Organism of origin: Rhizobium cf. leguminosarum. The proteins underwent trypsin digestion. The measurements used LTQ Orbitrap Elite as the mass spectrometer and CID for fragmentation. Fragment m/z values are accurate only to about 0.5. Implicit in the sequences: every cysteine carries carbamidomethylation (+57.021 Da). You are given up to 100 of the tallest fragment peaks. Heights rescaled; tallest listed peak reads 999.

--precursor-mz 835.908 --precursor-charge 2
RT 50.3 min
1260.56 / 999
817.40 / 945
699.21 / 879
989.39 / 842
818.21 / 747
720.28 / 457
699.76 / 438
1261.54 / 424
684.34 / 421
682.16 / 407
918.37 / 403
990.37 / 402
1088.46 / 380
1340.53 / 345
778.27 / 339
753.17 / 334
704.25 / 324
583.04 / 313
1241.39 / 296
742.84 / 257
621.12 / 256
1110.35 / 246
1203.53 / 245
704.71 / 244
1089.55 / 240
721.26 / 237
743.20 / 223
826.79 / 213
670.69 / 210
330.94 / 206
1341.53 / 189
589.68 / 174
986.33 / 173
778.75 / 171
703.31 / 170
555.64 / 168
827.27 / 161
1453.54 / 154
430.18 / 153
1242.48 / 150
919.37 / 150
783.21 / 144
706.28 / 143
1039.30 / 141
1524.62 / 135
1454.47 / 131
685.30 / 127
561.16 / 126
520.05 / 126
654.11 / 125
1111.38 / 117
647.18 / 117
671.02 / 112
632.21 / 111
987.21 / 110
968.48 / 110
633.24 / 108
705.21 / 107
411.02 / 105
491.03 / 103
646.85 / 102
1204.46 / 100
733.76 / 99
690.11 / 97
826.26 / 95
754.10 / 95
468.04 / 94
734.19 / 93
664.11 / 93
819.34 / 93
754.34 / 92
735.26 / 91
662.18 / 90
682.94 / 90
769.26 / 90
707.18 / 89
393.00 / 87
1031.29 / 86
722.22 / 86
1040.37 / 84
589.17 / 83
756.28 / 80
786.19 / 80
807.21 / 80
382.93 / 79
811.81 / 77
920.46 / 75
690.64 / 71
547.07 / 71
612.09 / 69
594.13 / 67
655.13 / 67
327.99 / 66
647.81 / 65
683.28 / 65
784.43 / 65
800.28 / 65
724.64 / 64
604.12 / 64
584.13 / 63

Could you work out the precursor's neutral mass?
1669.801 Da, which is the difference m/z − 1.00728 multiplied by 2.

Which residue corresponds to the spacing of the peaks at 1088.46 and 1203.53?
Spacing 115.07 -> aspartate (D), residue mass 115.03.

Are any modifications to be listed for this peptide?
No, none to report.

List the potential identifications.
#1 DASHGDVATNAAMVLAK | near certain

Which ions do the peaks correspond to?
| m/z | ion |
|---|---|
| 430.18 | y4 |
| 561.16 | y5 |
| 632.21 | y6 |
| 703.31 | y7 |
| 817.40 | y8 |
| 918.37 | y9 |
| 989.39 | y10 |
| 1088.46 | y11 |
| 1203.53 | y12 |
| 1260.56 | y13 |
| 699.21 | y14++ |
| 742.84 | y15++ |
| 778.27 | y16++ |
| 411.02 | b4 |
| 468.04 | b5 |
| 583.04 | b6 |
| 682.16 | b7 |
| 753.17 | b8 |
| 1039.30 | b11 |
| 1110.35 | b12 |
| 1241.39 | b13 |
| 1340.53 | b14 |
| 1453.54 | b15 |
| 1524.62 | b16 |
| 800.28 | y8-NH3 |
| 393.00 | b4-H2O |
| 664.11 | b7-H2O |
| 382.93 | a4 |
| 654.11 | a7 |
| 826.79 | precursor-H2O++ |
| 584.13 | b6 isotope |
| 754.10 | b8 isotope |
| 919.37 | y9 isotope |
| 990.37 | y10 isotope |
| 1040.37 | b11 isotope |
| 1089.55 | y11 isotope |
| 1111.38 | b12 isotope |
| 1204.46 | y12 isotope |
| 1242.48 | b13 isotope |
| 1261.54 | y13 isotope |
| 1341.53 | b14 isotope |
| 1454.47 | b15 isotope |

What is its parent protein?
Arginine--tRNA ligase (argS, B5ZMF2, Rhizobium leguminosarum), residues 40 to 56; the same sequence is also encoded elsewhere (other genes: 1).

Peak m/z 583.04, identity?
The peak at m/z 583.04 belongs to b6, i.e. the first 6 residues (DASHGD), charge 1+.